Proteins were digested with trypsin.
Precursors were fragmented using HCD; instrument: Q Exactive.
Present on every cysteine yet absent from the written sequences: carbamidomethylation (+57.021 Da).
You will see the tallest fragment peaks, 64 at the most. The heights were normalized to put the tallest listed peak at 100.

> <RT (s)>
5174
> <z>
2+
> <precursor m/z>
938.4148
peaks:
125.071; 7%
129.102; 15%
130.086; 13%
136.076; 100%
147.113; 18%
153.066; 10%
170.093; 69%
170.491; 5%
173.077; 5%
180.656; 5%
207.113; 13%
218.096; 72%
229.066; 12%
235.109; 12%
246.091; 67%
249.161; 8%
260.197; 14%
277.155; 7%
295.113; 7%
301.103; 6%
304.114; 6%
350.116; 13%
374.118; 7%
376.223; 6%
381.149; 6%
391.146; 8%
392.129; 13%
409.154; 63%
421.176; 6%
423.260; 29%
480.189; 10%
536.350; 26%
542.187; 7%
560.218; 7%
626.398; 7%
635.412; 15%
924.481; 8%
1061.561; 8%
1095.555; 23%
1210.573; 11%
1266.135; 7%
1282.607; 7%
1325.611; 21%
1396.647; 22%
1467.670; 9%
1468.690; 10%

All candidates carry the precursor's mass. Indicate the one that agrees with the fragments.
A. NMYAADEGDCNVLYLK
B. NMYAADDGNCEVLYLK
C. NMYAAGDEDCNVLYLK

Option: B; peptide: NMYAADDGNCEVLYLK. b and y ions matched in the spectrum: 12 for A, 14 for B and 11 for C.

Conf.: 99%
Interpreted peaks: 129.102 is y1-H2O; 130.086 is y1-NH3; 136.076 is imm(Y); 147.113 is y1; 207.113 is int. YA-CO; 218.096 is a2; 229.066 is b2-NH3; 235.109 is int. YA; 246.091 is b2; 249.161 is int. LY-CO; 260.197 is y2; 277.155 is int. LY; 295.113 is int. MY; 376.223 is int. VLY; 391.146 is b3-H2O; 392.129 is b3-NH3; 409.154 is b3; 423.260 is y3; 480.189 is b4; 536.350 is y4; 635.412 is y5; 924.481 is y7; 1095.555 is y9; 1210.573 is y10; 1325.611 is y11; 1396.647 is y12; 1467.670 is y13